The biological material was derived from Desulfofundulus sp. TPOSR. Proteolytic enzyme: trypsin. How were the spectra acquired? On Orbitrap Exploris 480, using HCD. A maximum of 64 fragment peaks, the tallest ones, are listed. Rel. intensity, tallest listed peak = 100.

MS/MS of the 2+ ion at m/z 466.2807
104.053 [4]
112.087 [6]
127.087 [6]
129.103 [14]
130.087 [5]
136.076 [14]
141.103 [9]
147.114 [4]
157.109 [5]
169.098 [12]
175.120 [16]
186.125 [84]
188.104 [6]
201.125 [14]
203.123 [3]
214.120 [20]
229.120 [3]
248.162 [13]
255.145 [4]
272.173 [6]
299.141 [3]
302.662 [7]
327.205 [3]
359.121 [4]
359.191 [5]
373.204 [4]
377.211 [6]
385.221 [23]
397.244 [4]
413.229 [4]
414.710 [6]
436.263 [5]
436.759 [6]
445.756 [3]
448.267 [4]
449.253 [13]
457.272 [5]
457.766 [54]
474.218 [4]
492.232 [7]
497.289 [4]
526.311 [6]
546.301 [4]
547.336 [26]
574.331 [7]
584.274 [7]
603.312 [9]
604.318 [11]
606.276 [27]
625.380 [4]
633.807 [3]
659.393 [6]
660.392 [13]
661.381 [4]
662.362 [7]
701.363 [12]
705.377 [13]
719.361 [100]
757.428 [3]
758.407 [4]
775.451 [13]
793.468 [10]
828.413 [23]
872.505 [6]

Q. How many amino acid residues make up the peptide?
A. The peptide has 7 residues.

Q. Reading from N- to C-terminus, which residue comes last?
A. It is arginine (R).

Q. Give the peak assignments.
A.
y(1) +R 175.120
y(2) +P 272.173
y(4) +FK 547.336
y(5) +D 662.362
y(6) +L 775.451
b(3) +RLD 385.221
b(5) +FK 660.392
b(6) +P 757.428
y(1)-H2O 157.109
y(2)-NH3 255.145
precursor-H2O^2 457.272
precursor-NH3^2 457.766
R-NH3 immonium 112.087

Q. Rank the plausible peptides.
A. RLDFKPR
Posterior probability: 0.98
Apparently also in the isolation window: NVLNDETK/2 at m/z 466.74, with y(1) 147.114, b(2) 214.120, y(2) 248.162, b(3) 327.205, y(4) 492.232, y(5) 606.276, y(6) 719.361